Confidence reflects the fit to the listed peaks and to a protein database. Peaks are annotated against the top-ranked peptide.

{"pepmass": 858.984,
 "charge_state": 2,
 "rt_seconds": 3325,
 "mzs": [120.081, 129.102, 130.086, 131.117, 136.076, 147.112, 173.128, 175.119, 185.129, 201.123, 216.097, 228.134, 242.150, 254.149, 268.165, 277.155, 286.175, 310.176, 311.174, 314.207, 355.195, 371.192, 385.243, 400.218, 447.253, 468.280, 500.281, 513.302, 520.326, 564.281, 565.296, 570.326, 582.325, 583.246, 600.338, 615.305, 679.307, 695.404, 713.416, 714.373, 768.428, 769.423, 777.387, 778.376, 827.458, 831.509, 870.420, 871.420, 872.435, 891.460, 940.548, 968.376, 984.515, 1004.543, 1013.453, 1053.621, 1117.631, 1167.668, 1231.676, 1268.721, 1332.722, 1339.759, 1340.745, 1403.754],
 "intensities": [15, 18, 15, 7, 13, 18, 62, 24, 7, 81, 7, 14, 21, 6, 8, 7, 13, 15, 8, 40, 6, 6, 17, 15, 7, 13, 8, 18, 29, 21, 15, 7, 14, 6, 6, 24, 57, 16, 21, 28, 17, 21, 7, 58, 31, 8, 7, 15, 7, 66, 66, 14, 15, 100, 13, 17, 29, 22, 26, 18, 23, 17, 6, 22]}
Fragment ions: 175.119 [y1 +R], 564.281 [y4 +EIM(ox)], 679.307 [y5 +D], 778.376 [y6 +V], 891.460 [y7 +L], 1004.543 [y8 +L], 1117.631 [y9 +I], 1231.676 [y10 +N], 1332.722 [y11 +T], 1403.754 [y12 +A], 201.123 [b2 +TV], 314.207 [b3 +I], 385.243 [b4 +A], 600.338 [b6 +TN], 713.416 [b7 +I], 500.281 [y4-CH4SO], 615.305 [y5-CH4SO], 714.373 [y6-CH4SO], 827.458 [y7-CH4SO], 940.548 [y8-CH4SO], 1167.668 [y10-CH4SO], 1268.721 [y11-CH4SO], 1339.759 [y12-CH4SO], 468.280 [b5-H2O], 582.325 [b6-H2O], 695.404 [b7-H2O], 173.128 [a2], 185.129 [internal IA], 216.097 [internal TN], 228.134 [internal NI], 268.165 [internal IAT-H2O], 286.175 [internal IAT], 400.218 [internal IATN]
Candidates: {"TVIATNILLVDEIM(ox)R": "99%"}
Chemical formula: C75H133N19O24S

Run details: The sample was obtained from Homo sapiens. Peptides were fragmented with HCD.